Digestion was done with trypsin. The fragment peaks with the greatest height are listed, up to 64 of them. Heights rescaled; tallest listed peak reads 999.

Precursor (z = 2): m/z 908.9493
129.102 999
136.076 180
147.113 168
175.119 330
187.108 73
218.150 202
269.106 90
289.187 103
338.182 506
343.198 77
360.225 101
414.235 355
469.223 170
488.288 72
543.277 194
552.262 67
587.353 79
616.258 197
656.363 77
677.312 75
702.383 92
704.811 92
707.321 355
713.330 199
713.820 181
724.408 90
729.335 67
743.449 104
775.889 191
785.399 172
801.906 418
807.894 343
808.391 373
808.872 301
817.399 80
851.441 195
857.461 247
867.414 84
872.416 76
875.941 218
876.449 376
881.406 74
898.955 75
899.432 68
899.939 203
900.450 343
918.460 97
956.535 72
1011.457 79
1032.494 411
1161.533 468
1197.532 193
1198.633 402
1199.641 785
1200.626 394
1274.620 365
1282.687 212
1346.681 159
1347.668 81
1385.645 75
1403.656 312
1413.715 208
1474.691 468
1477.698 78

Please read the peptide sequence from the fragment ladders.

The precursor is at m/z 908.9493, its charge is 2+, and its neutral mass is 1815.884 Da.

y series, read from the C-terminus, starting from water plus a proton (19.018):
y1 147.113: +128.095 = K
y2 218.150: +71.037 = A
y3 289.187: +71.037 = A
y4 360.225: +71.038 = A
y5 488.288: +128.063 = Q
y6 587.353: +99.065 = V
y7 702.383: +115.030 = D
y8 817.399: +115.016 = D
y9 918.460: +101.061 = T
y10 1032.494: +114.034 = N
y11 1161.533: +129.039 = E
y12 1274.620: +113.087 = L/I
y13 1403.656: +129.036 = E
y14 1474.691: +71.035 = A
Final y -> MH+: 342.20 = possibly R + W

b ions, from the N-terminus, starting at a proton (1.007):
b ion 343.198: +342.191 = possibly R + W
b ion 414.235: +71.037 = A
b ion 543.277: +129.042 = E
b ion 656.363: +113.086 = L/I
b ion 785.399: +129.036 = E
b ion 899.432: +114.033 = N

Reading, N- to C-terminus: [342.191 Da]AELENTDDVQAAAK (unresolved stretches are given as masses). L stands for leucine or isoleucine, which have the same mass.

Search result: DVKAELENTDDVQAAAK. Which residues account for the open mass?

DVK weighs 342.190, for the gap of 342.191.
The whole peptide comes to 1815.885 Da, against 1815.884 measured.

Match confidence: 0.99
Annotation:
m/z 129.102: y1-H2O
m/z 147.113: y1
m/z 187.108: a2
m/z 218.150: y2
m/z 289.187: y3
m/z 343.198: b3
m/z 360.225: y4
m/z 414.235: b4
m/z 488.288: y5
m/z 543.277: b5
m/z 587.353: y6
m/z 656.363: b6
m/z 702.383: y7
m/z 729.335: b13++
m/z 785.399: b7
m/z 801.906: y15++
m/z 817.399: y8
m/z 851.441: y16++
m/z 899.432: b8
m/z 899.939: precursor-H2O++
m/z 900.450: precursor-NH3++
m/z 918.460: y9
m/z 1032.494: y10
m/z 1161.533: y11
m/z 1274.620: y12
m/z 1385.645: y13-H2O
m/z 1403.656: y13
m/z 1474.691: y14